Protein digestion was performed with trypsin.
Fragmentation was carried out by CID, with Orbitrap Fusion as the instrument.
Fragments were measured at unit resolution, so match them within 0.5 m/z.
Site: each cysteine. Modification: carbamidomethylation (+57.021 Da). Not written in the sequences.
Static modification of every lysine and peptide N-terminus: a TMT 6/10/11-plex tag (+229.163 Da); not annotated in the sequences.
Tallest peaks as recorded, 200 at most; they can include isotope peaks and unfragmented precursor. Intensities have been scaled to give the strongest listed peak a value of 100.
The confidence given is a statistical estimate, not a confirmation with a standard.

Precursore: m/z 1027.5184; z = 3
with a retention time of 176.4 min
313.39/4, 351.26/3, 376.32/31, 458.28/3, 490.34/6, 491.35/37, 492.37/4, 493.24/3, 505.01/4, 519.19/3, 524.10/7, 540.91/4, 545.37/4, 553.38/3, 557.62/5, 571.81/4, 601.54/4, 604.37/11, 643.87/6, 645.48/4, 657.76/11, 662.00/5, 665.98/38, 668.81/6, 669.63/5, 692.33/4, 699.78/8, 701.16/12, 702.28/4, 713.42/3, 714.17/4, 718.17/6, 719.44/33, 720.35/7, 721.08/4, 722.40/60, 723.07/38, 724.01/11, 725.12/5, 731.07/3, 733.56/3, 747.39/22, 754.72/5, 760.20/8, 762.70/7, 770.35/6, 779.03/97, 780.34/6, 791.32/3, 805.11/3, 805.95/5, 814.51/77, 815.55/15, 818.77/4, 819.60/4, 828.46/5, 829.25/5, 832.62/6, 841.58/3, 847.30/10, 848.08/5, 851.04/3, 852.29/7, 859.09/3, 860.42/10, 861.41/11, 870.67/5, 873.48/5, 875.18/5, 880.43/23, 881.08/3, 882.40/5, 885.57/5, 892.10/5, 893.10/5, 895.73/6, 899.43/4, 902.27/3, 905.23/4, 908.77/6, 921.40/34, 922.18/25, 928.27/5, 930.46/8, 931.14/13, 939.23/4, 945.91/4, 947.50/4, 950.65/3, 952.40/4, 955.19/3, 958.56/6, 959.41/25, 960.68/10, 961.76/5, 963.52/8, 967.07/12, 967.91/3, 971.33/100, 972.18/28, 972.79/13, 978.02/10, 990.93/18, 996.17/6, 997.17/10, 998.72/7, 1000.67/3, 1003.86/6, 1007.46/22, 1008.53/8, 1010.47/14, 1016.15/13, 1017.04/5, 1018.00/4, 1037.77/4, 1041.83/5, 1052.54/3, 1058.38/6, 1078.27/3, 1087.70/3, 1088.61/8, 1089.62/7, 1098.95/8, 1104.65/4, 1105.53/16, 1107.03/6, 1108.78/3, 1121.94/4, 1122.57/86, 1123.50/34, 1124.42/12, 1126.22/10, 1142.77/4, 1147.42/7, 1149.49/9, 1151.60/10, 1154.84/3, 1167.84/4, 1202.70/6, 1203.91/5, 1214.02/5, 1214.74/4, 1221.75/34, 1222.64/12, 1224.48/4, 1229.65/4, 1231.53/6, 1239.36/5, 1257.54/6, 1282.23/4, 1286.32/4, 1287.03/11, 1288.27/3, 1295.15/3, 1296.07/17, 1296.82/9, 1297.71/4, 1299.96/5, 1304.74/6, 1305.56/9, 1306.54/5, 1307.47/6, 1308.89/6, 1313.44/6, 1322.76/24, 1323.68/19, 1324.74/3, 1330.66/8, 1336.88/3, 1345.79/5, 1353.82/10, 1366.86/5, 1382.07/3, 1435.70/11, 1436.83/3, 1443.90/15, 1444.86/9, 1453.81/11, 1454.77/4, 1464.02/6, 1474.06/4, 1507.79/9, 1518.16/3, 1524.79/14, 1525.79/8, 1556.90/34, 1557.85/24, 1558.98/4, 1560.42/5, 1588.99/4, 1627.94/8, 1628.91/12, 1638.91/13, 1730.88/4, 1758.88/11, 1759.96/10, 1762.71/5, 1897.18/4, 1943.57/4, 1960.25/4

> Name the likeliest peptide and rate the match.
#1 DLCELVENQLIAMTVDCQDIDK	99%

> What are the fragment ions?
b15-H2O 2+ at 971.33, b11 2+ at 779.03, y7 at 1122.57, b12 2+ at 814.51, b10 2+ at 722.40, b9 2+ at 665.98, y2 at 491.35, y7 isotope at 1123.50, y8 at 1221.75, b14-H2O 2+ at 921.40, b11 at 1556.90, y4 at 719.44, y1 at 376.32, b6 at 959.41, b11 isotope at 1557.85, y9 at 1322.76, b13 2+ at 880.43, y6 at 1007.46, b4 at 747.39, y9 isotope at 1323.68, b20 2+ at 1296.07, y7-NH3 at 1105.53, b10 at 1443.90, y11 at 1524.79, y8 isotope at 1222.64, y10 at 1453.81, y10-H2O at 1435.70, b13 at 1758.88, y3 at 604.37, b5 at 860.42, y15 2+ at 997.17, b13 isotope at 1759.96, b10 isotope at 1444.86, y9-NH3 at 1305.56, b14 2+ at 930.46, y11 isotope at 1525.79, b9 at 1330.66, y6 isotope at 1008.53, b7 at 1088.61, b12 at 1627.94, y4 isotope at 720.35, b8 at 1202.70, y9-NH3 isotope at 1306.54, y2 isotope at 492.37, y10 isotope at 1454.77, b2 at 458.28, y10-H2O isotope at 1436.83

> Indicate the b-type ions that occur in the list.
b2, b4, b5, b6, b7, b8, b9, b10, b11, b12, b13, b14 and b20.

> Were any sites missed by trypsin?
Count: 0.

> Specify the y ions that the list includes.
y1, y2, y3, y4, y6, y7, y8, y9, y10, y11 and y15.